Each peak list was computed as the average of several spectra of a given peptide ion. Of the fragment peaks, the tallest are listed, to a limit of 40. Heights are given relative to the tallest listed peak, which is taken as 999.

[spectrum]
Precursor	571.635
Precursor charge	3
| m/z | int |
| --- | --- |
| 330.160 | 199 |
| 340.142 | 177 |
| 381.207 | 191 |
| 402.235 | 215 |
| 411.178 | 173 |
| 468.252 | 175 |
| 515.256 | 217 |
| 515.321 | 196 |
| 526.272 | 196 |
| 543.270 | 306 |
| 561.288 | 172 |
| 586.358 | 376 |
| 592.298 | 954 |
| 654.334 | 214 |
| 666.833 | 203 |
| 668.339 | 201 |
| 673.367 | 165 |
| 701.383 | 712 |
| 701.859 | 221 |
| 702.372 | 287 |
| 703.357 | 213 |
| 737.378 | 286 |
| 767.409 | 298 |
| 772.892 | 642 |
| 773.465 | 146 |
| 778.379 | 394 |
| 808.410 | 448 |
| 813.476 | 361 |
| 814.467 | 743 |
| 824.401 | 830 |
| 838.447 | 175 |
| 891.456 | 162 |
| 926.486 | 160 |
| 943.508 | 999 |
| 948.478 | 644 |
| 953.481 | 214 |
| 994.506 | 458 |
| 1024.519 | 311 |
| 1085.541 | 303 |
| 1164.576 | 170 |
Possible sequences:
* PAAAFGIHGLWPNYAK	almost certain, 99%
Modified residues: none; Theoretical neutral mass: 1711.8835 Da; Intensity explained: 42%; Bond coverage: 11 of 15
Peak labels: {"y3+": 381.207, "y5+": 592.298, "y6+": 778.379, "y7+": 891.456, "y8+": 948.478, "y9+": 1085.541, "y9++": 543.270, "y12++": 701.859, "y13++": 737.378, "y14++": 772.892, "y15++": 808.410, "b6+": 515.256, "b10++": 468.252, "b11++": 561.288, "b13++": 666.833, "y12++ 13C": 702.372}

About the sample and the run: Source species: Zea mays. The experiment used CID for fragmentation.